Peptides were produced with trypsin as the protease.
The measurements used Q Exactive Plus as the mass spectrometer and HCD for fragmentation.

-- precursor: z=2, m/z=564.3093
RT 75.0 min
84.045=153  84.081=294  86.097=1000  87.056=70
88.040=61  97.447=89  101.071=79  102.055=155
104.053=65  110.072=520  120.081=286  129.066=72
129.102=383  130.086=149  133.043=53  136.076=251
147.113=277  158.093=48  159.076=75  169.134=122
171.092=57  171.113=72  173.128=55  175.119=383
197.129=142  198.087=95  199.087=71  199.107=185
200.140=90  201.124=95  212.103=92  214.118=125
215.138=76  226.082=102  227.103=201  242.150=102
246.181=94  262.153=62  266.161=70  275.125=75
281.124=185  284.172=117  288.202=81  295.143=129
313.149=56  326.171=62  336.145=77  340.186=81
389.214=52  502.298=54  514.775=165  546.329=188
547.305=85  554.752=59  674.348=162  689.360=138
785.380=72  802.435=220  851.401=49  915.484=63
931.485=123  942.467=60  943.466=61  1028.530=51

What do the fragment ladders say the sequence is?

Neutral mass 1126.604 Da (precursor m/z 564.3093, 2+).

y series, C-terminal end first, starting from the mass of water plus a proton (19.018):
y1 147.113: +128.095 = K
y2 284.172: +137.059 = H
y? 689.360: +405.188 = a gap of unknown composition
y? 802.435: +113.075 = L/I
y? 931.485: +129.050 = E
y? 1028.530: +97.045 = P
Mass difference, last y ion to MH+: 99.08 = V

For the b series, read from the N-terminus and start from a proton (1.007):
b2 197.129: +196.122 = a mass that would fit P + V
b3 326.171: +129.042 = E

These singly charged ions give only part of the sequence: VPEL<gap 405.188>HK. I and L are not distinguished.

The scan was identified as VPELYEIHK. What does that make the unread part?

YEI weighs 405.190, for the gap of 405.188.
The peptide's calculated mass is 1126.602 Da.

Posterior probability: 99%
Peak identities: 86.097 L/I immonium, 110.072 H immonium, 129.102 y1-H2O, 84.081 K-NH3 immonium, 147.113 y1, 136.076 Y immonium, 802.435 y6, 514.775 y8^2, 102.055 E immonium, 84.045 E-H2O immonium, 130.086 y1-NH3, 197.129 b2, 689.360 y5, 931.485 y7, 169.134 a2, 284.172 y2, 340.186 int. PEL, 266.161 y2-H2O, 326.171 b3, 1028.530 y8